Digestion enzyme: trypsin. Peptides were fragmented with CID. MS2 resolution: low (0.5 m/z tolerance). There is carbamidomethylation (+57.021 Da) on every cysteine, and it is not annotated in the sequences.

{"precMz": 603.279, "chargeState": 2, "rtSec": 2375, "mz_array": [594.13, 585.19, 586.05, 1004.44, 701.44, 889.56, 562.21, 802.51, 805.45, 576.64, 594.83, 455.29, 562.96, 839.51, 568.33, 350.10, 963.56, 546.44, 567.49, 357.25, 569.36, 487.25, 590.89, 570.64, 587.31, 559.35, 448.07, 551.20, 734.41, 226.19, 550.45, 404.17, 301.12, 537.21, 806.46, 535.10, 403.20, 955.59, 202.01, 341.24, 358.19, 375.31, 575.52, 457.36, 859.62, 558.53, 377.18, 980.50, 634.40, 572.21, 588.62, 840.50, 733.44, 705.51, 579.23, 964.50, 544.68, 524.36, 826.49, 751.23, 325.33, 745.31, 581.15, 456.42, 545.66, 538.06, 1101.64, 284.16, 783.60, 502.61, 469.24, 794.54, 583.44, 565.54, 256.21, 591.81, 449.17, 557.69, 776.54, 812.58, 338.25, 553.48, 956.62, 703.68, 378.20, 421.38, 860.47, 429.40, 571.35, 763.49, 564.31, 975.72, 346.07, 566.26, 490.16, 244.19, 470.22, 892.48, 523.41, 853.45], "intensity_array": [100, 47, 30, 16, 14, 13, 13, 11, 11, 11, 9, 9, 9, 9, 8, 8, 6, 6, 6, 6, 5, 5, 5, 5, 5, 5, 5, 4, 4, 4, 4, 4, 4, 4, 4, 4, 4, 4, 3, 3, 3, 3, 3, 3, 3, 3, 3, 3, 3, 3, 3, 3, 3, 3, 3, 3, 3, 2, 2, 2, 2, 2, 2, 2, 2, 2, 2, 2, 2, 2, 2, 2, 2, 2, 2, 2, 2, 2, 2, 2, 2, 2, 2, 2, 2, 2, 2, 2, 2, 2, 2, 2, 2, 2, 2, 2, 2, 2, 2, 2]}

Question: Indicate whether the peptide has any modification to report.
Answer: Yes, report a heavy SILAC label on K11.

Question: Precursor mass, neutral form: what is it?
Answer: 1204.543 Da, i.e. (m/z − 1.00728) × 2.

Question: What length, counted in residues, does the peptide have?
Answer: 11 residues long.

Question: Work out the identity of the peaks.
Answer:
ion	m/z
p-18^2+	594.13
y9	1004.44
y6	701.44
y8	889.56
y7	802.51
y4	455.29
b5-18	487.25
b6-17	587.31
b7-17	734.41
y2	226.19
b4	404.17
y3	341.24
b9	980.50
b7-18	733.44
y4 iso1	456.42

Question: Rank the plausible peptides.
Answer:
1) NSDSTVFNDAK(+8), probability 0.99

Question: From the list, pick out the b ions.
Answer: b4 and b9.

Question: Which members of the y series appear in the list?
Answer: y2, y3, y4, y6, y7, y8 and y9.